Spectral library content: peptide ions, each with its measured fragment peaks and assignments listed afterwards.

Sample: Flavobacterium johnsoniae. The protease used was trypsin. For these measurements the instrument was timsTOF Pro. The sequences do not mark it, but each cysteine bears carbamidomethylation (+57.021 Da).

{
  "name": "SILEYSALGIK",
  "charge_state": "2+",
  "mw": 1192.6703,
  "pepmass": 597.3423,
  "mass": [317.217,346.174,423.226,430.305,467.251,475.205,475.236,501.344,508.268,540.287,564.262,578.311,587.310,588.838,589.373,600.302,672.390,675.288,678.353,687.336,734.362,751.433,753.608,880.413,880.479,916.455,917.486,935.482,993.556,993.585,994.510,996.263,1010.453,1030.576,1080.485,1084.555],
  "i": [10.3,12.0,9.2,9.0,12.0,2.5,12.6,10.9,11.1,6.5,4.2,11.5,5.9,16.4,18.2,10.5,10.7,11.1,7.8,9.2,2.5,100.0,2.7,2.5,53.5,6.7,7.8,22.4,81.1,18.9,3.1,2.9,10.7,4.4,2.1,8.8],
  "ion": ["y_3","","","y_4","","","","y_5","","","","","","prec-NH3^2","","","","","","","","y_7","","","y_8","","","","y_9","","","","","","",""]
}
Estimated probability: 99%

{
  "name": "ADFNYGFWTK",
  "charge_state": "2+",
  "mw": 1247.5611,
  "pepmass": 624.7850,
  "mass": [217.098,235.105,278.108,340.128,350.130,377.145,381.147,431.159,433.158,434.240,447.202,454.210,459.191,475.264,489.253,523.244,532.258,540.202,555.243,559.757,581.310,596.239,611.242,617.281,638.329,652.243,669.283,679.343,744.308,798.323,801.396,898.406,898.422,915.407,915.439,939.405,1045.478,1062.507,1074.473,1084.474],
  "i": [6.6,9.3,14.1,7.5,6.5,11.8,6.4,15.8,7.1,27.9,11.8,6.9,6.4,7.0,7.1,18.8,14.2,6.3,8.2,6.5,26.9,6.5,15.6,7.1,100.0,9.2,7.5,6.2,6.8,11.9,100.0,20.3,7.2,10.5,72.5,6.6,10.7,33.1,7.6,6.8],
  "ion": ["","","","","","internal-DFN","","b_4-NH3","","y_3","","","","","","y_8-NH3^2","","","","","y_4","","b_5","","y_5","","","","","","y_6","y_7-NH3","","","y_7","","y_8-NH3","y_8","",""]
}
Estimated probability: 99%

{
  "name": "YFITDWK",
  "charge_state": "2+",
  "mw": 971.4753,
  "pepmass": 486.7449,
  "mass": [283.144,284.140,298.154,311.135,333.196,334.197,352.002,353.141,489.264,499.333,509.268,527.259,549.259,573.295,609.282,617.337,636.322,651.333,662.355,663.351,668.307,713.388,726.359,771.457,772.354,783.369,799.374,809.407,810.389,810.425,864.412],
  "i": [64.6,26.8,43.4,25.2,23.2,44.9,16.2,19.2,37.4,16.7,39.4,19.2,82.3,24.2,31.8,24.2,22.2,21.2,26.3,100.0,29.3,25.8,25.8,22.2,18.2,18.2,20.7,26.8,22.2,17.7,26.3],
  "ion": ["a_2","","","b_2","","","","","","","","","y_4","","","","","","y_5","","","","","","","","","y_6","","",""]
}
Estimated probability: 99%